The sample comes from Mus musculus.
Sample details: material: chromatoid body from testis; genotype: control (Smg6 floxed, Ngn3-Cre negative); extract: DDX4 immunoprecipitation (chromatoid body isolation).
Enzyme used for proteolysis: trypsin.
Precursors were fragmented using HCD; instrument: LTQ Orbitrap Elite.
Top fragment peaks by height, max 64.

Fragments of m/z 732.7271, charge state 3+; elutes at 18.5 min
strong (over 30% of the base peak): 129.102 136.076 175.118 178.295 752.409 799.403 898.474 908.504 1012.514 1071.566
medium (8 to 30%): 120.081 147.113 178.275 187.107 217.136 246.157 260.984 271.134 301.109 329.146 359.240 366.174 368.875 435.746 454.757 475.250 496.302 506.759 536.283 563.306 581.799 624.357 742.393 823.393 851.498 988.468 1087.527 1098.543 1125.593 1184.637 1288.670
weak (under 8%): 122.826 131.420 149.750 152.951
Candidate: SQRQELGVNLYGVQQHLAR
Certainty: 99%
PTMs: none
Monoisotopic mass: 2195.1559 Da
Error: +1.6 ppm
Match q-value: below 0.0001
Organism: Mus musculus
Residues whose order the peaks leave open: S1-L6
Peak annotations: {"136.08": "Y immonium", "175.12": "y1", "246.16": "y2", "359.24": "y3", "454.76": "y8^2", "496.30": "y4", "506.76": "b9^2", "536.28": "y9^2", "563.31": "b10^2", "624.36": "y5", "742.39": "b6", "752.41": "y6", "799.40": "b7", "851.50": "y7", "898.47": "b8", "908.50": "y8", "1012.51": "b9", "1071.57": "y9", "1125.59": "b10", "1184.64": "y10", "1288.67": "b11"}